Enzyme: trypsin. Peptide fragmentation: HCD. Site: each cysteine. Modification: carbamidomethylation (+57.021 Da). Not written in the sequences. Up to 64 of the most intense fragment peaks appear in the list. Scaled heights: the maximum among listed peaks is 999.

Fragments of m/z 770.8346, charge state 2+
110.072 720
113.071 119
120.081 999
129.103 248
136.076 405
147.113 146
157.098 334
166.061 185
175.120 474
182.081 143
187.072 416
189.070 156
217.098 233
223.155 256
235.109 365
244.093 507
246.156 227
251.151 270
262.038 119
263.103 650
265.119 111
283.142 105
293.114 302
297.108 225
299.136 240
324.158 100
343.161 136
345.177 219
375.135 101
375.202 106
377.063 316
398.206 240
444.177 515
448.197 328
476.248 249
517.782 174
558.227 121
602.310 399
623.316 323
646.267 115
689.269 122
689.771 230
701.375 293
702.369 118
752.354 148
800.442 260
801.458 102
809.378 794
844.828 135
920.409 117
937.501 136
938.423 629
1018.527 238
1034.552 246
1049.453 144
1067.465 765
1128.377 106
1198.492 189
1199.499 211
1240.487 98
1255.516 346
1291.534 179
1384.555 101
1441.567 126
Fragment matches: 120.081 is immonium F, 129.103 is a2, 157.098 is b2, 175.120 is y1, 244.093 is int GEG, 246.156 is y2, 343.161 is b4, 375.135 is int GEGM, 375.202 is y3, 476.248 is y4, 623.316 is y5, 752.354 is y6, 809.378 is y7, 920.409 is y8-H2O, 938.423 is y8, 1049.453 is y9-H2O, 1067.465 is y9, 1198.492 is y10, 1199.499 is y10 iso1, 1255.516 is y11, 1384.555 is y12, 1441.567 is y13
Candidate: VGEGMEEGEFTEAR
Confidence: 99%
Modified residues: none
Theoretical neutral mass: 1539.6511 Da
Mass error: +2.3 ppm
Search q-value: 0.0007